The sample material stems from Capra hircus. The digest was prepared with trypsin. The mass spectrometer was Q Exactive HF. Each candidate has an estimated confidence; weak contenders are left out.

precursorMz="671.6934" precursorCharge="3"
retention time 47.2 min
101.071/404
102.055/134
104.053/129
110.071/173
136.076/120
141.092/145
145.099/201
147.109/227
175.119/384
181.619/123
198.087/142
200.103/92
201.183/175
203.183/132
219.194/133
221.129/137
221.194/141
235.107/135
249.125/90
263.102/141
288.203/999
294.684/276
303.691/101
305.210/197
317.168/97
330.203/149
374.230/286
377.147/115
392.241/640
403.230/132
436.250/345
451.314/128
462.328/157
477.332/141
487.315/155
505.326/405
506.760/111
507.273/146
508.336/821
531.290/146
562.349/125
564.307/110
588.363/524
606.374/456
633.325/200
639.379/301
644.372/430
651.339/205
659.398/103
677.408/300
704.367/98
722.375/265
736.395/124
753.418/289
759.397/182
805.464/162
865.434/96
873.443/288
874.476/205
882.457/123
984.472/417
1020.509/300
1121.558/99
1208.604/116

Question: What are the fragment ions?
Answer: immonium Q (101.071); y1 (175.119); internal AQ (200.103); internal TF-CO (221.129); internal TF (249.125); y2 (288.203); intact tag (305.210); internal FND (377.147); b1 (392.241); y3 (403.230); a2 (477.332); b2-H2O (487.315); b2 (505.326); y4 (531.290); b3-H2O (588.363); b3 (606.374); y5 (644.372); b4-H2O (659.398); b4 (677.408); y6 (759.397); b5 (805.464); y7 (873.443); y8 (1020.509); y9 (1121.558); y10 (1208.604)

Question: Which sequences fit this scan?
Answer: (itraq8)-SITAQSTFNDLQDLR - 90%

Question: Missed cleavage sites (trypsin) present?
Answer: None.

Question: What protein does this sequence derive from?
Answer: small monomeric GTPase (RAP1B, A0A8C2NE26), residues 83 to 97; it is shared, with other genes numbering 1.

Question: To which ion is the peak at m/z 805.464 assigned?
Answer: The peak at m/z 805.464 is assigned to b5, which represents the first 5 residues (SITAQ), charge 1+.

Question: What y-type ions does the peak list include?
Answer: y1, y2, y3, y4, y5, y6, y7, y8, y9 and y10.